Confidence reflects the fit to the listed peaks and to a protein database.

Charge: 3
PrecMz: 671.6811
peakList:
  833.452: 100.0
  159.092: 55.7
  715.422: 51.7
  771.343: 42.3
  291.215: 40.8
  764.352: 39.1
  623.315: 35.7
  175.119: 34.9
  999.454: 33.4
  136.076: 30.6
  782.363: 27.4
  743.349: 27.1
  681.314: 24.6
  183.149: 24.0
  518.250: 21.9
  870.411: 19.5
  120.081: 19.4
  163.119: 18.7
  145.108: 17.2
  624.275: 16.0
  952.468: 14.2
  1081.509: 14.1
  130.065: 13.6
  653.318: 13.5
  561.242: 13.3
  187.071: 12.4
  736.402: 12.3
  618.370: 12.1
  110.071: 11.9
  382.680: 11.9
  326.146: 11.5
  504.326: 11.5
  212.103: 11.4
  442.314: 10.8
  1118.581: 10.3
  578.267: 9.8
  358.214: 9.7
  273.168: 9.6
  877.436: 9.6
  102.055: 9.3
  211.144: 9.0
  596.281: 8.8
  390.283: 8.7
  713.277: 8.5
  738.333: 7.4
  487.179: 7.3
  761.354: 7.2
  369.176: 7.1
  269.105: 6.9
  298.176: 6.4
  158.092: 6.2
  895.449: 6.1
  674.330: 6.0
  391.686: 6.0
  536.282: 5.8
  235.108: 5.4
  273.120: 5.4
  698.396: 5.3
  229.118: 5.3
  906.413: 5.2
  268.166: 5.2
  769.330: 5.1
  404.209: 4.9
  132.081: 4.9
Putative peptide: [+144.1021]-QMNYTIGEVPISFVDR 99%
Mods: an iTRAQ 4-plex tag on the N-terminus
Molecular formula: C87[13C]3H141N22[15N]O27S
Calculated monoisotopic mass: 2012.0159 Da
Intensity explained: 50%
Organism: Mus musculus
Neutral mass: 2012.021 Da
Fragment annotation: y7 (833.452), b5-H2O (764.352), y5 (623.315), y1 (175.119), Y immonium (136.076), b5 (782.363), b4 (681.314), PI-CO internal (183.149), b3 (518.250), F immonium (120.081), tag ion (145.108), b7 (952.468), b8 (1081.509), a4 (653.318), GE internal (187.071), y6 (736.402), y10 (1118.581), b1 (273.168), b6-H2O (877.436), E immonium (102.055), PI internal (211.144), PIS internal (298.176), y1-NH3 (158.092), b6 (895.449), y4 (536.282), SF internal (235.108), y2-NH3 (273.120), EV internal (229.118), b2 (404.209)

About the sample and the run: The sample was taken from Mus musculus. Conditions of this sample: material: sperm; itraq mix: Cmtm4 knockout and wild type. Digest: trypsin. MS/MS acquired on Q Exactive.